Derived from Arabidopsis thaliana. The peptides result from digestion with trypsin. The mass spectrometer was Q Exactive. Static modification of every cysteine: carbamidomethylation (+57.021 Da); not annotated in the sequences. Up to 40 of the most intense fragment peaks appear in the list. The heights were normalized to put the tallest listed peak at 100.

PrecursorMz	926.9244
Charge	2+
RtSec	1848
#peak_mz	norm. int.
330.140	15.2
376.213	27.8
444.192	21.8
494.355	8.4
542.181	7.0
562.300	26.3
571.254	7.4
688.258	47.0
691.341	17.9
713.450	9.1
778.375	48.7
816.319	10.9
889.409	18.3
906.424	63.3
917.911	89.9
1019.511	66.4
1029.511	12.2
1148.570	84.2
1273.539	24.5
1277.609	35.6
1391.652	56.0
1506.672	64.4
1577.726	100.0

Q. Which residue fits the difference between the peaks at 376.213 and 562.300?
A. The gap equals 186.087 and corresponds to tryptophan (W), which has a residue mass of 186.079.

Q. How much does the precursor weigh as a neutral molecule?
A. The value is 1851.834 Da, the product of (m/z − 1.00728) and 2.

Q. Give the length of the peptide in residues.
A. A total of 16 residues.

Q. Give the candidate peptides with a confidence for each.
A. QFADNEELQSEWASAK [99%]

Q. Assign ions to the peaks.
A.
376.213 → y4
562.300 → y5 +W
691.341 → y6 +E
778.375 → y7 +S
906.424 → y8 +Q
1019.511 → y9 +L
1148.570 → y10 +E
1277.609 → y11 +E
1391.652 → y12 +N
1506.672 → y13 +D
1577.726 → y14 +A
889.409 → y8-NH3
330.140 → b3-NH3
444.192 → b4-H2O
688.258 → b6-NH3
816.319 → b7-H2O
1273.539 → b11-H2O
917.911 → precursor-H2O 2+

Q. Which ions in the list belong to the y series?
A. y4, y5, y6, y7, y8, y9, y10, y11, y12, y13 and y14.

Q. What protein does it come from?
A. Alpha-glucan phosphorylase 2, cytosolic (PHS2, Q9SD76), residues 527 to 542; it is shared, with other genes numbering 2.

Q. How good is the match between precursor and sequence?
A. Theoretical m/z = 926.9210, thus error = +3.6 ppm.

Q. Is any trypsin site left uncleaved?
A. Missed cleavages: none.